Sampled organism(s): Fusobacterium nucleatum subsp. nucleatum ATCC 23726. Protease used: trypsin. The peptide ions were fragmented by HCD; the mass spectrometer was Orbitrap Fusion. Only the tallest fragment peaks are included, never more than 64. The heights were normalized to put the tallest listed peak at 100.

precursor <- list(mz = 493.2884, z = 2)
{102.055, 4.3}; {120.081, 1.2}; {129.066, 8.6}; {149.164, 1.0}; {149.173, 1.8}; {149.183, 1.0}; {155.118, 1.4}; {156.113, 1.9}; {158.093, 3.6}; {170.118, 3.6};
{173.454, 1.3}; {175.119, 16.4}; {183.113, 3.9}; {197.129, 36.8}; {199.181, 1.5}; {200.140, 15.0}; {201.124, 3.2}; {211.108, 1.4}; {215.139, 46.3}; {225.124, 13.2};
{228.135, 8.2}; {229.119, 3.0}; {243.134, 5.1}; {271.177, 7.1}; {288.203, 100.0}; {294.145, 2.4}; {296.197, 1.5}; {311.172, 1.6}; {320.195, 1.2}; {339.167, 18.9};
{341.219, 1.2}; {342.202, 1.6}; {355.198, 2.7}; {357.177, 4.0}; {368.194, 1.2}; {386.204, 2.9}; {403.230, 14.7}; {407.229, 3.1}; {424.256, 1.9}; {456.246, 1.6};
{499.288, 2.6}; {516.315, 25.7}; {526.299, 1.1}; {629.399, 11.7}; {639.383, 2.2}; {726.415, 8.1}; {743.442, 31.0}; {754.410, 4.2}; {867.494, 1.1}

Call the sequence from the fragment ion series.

The precursor, m/z 493.2884 with charge state 2+, has neutral mass 984.562 Da.

y series, C-terminal end first, starting from the mass of water plus a proton (19.018):
y1 175.119: +156.101 = R
y2 288.203: +113.084 = L/I
y3 403.230: +115.027 = D
y4 516.315: +113.085 = L/I
y5 629.399: +113.084 = L/I
y6 743.442: +114.043 = N
Gap from the last y ion to MH+: 242.13 = a gap that could be E + L/I, or K + N

Stepping through the b ions from the N-terminus, beginning from a proton (1.007):
b2 243.134: +242.127 = a gap that could be E + L/I, or K + N
b3 357.177: +114.043 = N

These steps get as far as <242.127>NLLDLR, leaving the gaps open. L = Leu or Ile.

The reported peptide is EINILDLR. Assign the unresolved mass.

242.127: EI, 242.127 by calculation
Whole peptide: calculated 984.560 Da, measured 984.562.

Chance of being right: 0.85
Could also be: EINIIDIR (0.15)
Peak identities, taking the likeliest candidate:
288.203,y2
215.139,a2
743.442,y6
516.315,y4
339.167,b3-18
175.119,y1
200.140,int IN-28
403.230,y3
225.124,b2-18
629.399,y5
228.135,int IN
726.415,y6-17
271.177,y2-17
243.134,b2
102.055,a1
357.177,b3
158.093,y1-17
201.124,int LD-28
229.119,int LD
386.204,y3-17
499.288,y4-17
456.246,int NILD
342.202,int ILD
341.219,int INI